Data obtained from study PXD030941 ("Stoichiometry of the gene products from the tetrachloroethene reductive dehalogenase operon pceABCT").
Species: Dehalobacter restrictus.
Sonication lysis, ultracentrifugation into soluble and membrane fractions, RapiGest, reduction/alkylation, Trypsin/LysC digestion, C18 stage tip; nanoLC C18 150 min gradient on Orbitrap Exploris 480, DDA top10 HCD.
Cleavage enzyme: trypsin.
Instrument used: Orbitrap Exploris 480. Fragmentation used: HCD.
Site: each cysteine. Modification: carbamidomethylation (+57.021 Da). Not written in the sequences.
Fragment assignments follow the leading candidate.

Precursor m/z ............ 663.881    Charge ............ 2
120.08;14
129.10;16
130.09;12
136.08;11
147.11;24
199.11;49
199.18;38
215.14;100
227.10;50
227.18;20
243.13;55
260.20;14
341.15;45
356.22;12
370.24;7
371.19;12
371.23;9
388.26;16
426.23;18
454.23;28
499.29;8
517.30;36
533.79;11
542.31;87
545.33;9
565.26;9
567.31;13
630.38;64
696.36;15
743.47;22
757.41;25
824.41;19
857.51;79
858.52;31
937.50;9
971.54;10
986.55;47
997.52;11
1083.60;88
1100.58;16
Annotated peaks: 147.11 [y1 +K], 545.33 [y5], 757.41 [y7 +PN(deam)], 971.54 [y9 +IT], 1100.58 [y10 +E], 227.18 [b2 +II], 356.22 [b3 +E], 129.10 [y1-H2O], 130.09 [y1-NH3], 199.18 [a2]
Candidate: IIEITPN(deam)GIIDK, 75%
Precursor neutral mass: 1325.747 Da